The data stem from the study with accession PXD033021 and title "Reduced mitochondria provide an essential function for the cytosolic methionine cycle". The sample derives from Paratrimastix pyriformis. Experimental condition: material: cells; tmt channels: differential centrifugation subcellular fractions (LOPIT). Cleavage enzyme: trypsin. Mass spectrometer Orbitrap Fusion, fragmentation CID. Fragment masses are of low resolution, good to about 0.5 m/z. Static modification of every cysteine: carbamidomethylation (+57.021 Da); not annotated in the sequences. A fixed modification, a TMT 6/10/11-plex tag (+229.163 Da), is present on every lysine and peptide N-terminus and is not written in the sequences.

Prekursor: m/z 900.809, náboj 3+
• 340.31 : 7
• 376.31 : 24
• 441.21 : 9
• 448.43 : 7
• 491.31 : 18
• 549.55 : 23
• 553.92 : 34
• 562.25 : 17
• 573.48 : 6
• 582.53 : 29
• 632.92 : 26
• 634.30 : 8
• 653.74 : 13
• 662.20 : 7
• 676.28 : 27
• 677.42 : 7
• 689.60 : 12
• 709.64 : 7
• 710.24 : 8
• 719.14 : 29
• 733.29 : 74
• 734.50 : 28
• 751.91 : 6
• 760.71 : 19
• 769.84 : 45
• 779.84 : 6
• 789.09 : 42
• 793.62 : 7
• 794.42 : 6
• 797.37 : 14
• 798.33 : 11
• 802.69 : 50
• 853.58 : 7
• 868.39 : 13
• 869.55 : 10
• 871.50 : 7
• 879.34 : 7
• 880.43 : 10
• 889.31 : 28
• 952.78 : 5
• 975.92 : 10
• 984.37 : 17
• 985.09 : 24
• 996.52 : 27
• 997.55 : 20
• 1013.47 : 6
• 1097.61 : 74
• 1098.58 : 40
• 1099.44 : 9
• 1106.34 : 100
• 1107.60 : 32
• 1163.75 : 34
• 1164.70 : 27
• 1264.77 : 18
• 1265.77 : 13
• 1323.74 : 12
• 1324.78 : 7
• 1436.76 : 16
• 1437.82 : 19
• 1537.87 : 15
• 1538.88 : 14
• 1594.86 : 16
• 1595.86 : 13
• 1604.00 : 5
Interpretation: AFWYAQTPEITGPIYGNADK
Confidence: confident
Elemental formula: C121[13C]8H188N26[15N]2O35
Calculated mass: 2699.4001 Da
Backbone bonds with an ion: 15 of 19
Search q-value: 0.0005
Protein match: L-type lectin-like domain-containing protein (PAPYR_3401, A0ABQ8URN2)
Position in protein: 110-129
Species: Paratrimastix pyriformis
Neutral mass: 2699.405 Da
Order not fixed by the main ion series: A1-F2, P8-E9, P13-Y15
Interpreted peaks: 1097.61 -> b7 | 733.29 -> y5 | 802.69 -> y13++ | 769.84 -> b11++ | 789.09 -> b12-H2O++ | 1098.58 -> b7 13C | 553.92 -> y8++ | 1163.75 -> y9 | 719.14 -> b10++ | 582.53 -> y9++ | 676.28 -> y4 | 996.52 -> b6 | 1164.70 -> y9 13C | 632.92 -> y10++ | 376.31 -> y1 | 549.55 -> b7++ | 997.55 -> b6 13C | 491.31 -> y2 | 1264.77 -> y10 | 562.25 -> y3 | 984.37 -> b15++ | 1436.76 -> b10 | 1594.86 -> b12 | 1537.87 -> b11 | 797.37 -> b4 | 1538.88 -> b11 13C | 868.39 -> b5 | 1595.86 -> b12 13C | 1265.77 -> y10 13C | 689.60 -> y11++ | 1323.74 -> b9 | 634.30 -> b3 | 793.62 -> y13-H2O++ | 879.34 -> y6-NH3 | 1324.78 -> b9 13C | 677.42 -> y4 13C | 448.43 -> b2 | 1604.00 -> y13 | 952.78 -> y16++